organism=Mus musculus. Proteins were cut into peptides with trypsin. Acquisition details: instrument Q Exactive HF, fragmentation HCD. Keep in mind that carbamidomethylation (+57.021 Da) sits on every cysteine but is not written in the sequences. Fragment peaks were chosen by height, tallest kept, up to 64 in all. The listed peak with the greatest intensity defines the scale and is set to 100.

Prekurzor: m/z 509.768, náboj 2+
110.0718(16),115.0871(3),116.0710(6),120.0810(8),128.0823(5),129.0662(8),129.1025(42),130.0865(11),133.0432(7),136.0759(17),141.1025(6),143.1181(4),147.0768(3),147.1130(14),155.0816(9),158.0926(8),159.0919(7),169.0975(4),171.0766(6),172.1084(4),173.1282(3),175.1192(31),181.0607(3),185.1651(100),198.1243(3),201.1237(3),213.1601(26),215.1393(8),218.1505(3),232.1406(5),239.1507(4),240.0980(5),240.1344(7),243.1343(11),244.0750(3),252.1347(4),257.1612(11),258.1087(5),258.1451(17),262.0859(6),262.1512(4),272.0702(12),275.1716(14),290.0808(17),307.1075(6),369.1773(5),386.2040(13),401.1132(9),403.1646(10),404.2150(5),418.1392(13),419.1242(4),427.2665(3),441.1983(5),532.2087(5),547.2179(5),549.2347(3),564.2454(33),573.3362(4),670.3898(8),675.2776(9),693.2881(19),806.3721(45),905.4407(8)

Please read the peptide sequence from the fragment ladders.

The precursor ion at m/z 509.768 carries charge 2+, so its neutral mass is 1017.521 Da.

Reading the y ions from the C-terminus, with water plus a proton (19.018) as the start:
y1 147.1130: +128.0952 = K
y2 275.1716: +128.0586 = Q
y3 404.2150: +129.0434 = E
y4 564.2454: +160.0304 = C(+57.02)
y5 693.2881: +129.0427 = E
y6 806.3721: +113.0840 = L/I
y7 905.4407: +99.0686 = V
Last y -> MH+ (whole peptide): 113.09 = L/I

matched_peptide = LVIECEQK; calculated_mass = 1017.516 Da. The ladders do not distinguish L from I.

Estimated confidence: high
Identified fragments: 129.1025 -> y(1)-H2O | 130.0865 -> y(1)-NH3 | 133.0432 -> immonium C(cam) | 147.1130 -> y(1) | 185.1651 -> a(2) | 213.1601 -> b(2) | 215.1393 -> internal-IE-CO | 240.0980 -> internal-EQ-H2O | 243.1343 -> internal-IE | 257.1612 -> y(2)-H2O | 258.1087 -> internal-EQ | 258.1451 -> y(2)-NH3 | 262.0859 -> internal-EC-CO | 272.0702 -> internal-EC-H2O | 275.1716 -> y(2) | 290.0808 -> internal-EC | 386.2040 -> y(3)-H2O | 401.1132 -> internal-ECE-H2O | 403.1646 -> internal-IEC | 404.2150 -> y(3) | 418.1392 -> internal-CEQ | 419.1242 -> internal-ECE | 532.2087 -> internal-IECE | 547.2179 -> y(4)-NH3 | 564.2454 -> y(4) | 675.2776 -> y(5)-H2O | 693.2881 -> y(5) | 806.3721 -> y(6) | 905.4407 -> y(7)